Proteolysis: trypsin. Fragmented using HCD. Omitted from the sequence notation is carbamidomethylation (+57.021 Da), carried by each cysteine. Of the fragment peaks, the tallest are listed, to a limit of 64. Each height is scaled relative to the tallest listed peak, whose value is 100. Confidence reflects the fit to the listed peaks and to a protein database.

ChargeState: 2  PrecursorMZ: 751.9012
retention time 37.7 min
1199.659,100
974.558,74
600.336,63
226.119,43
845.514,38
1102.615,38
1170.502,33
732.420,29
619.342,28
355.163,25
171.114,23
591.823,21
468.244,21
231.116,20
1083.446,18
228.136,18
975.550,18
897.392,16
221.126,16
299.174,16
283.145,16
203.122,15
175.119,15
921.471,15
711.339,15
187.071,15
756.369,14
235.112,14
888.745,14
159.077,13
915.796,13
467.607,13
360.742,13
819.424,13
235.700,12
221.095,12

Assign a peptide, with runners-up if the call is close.
ATMPQEILELTTR
Estimated probability: 99%

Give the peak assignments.
m/z 175.119: y1
m/z 619.342: y5
m/z 732.420: y6
m/z 845.514: y7
m/z 974.558: y8
m/z 1102.615: y9
m/z 1199.659: y10
m/z 600.336: y10 2+
m/z 591.823: y10-NH3 2+
m/z 226.119: int PQ
m/z 355.163: int PQE
m/z 468.244: int PQEI

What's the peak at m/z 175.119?
The annotation at m/z 175.119 is y1, which stands for the last residue (R), charge 1+.

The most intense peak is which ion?
The ion y10 accounts for m/z 1199.659: the last 10 residues (PQEILELTTR), charge 1+.